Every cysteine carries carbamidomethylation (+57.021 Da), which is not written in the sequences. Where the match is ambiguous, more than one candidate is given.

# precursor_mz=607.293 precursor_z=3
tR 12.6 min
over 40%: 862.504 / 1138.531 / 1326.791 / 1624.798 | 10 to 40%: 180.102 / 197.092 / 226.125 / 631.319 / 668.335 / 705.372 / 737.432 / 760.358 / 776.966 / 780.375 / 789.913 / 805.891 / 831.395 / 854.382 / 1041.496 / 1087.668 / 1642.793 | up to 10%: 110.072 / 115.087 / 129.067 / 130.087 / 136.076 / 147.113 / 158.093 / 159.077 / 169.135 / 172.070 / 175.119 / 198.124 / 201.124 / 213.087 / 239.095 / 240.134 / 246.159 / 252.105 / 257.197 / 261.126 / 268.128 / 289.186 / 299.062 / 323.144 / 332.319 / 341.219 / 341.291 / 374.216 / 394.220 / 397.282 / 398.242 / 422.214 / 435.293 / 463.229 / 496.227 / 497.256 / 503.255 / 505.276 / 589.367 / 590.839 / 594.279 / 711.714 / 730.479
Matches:
  IM[+15.9949]VANHPDSGGSSYVAAK: very likely
Modifications: oxidation on M2
Formula: C77H122N22O27S
Monoisotopic mass: 1818.8570 Da
Bond coverage: 4 of 17
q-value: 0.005
Protein: Uncharacterized protein (CHLRE_09g396363v5, A8J0E8)
Neutral mass: 1818.857 Da
Ions assigned: 110.072 = imm H, 130.087 = y(1)-NH3, 136.076 = imm Y, 147.113 = y(1), 201.124 = y(2)-NH3, 261.126 = b(2), 289.186 = y(3), 323.144 = internal ANH, 422.214 = internal VANH, 780.375 = y(16)²⁺, 1138.531 = y(12)

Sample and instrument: In terms of species, the sample is from Chlamydomonas reinhardtii. The sample: material: cells, membrane-enriched pellet; treatment: control (UV-B blocked); time: 16 h; medium: High Salt Medium. Proteins were cut into peptides with trypsin. Spectra were acquired on Q Exactive HF.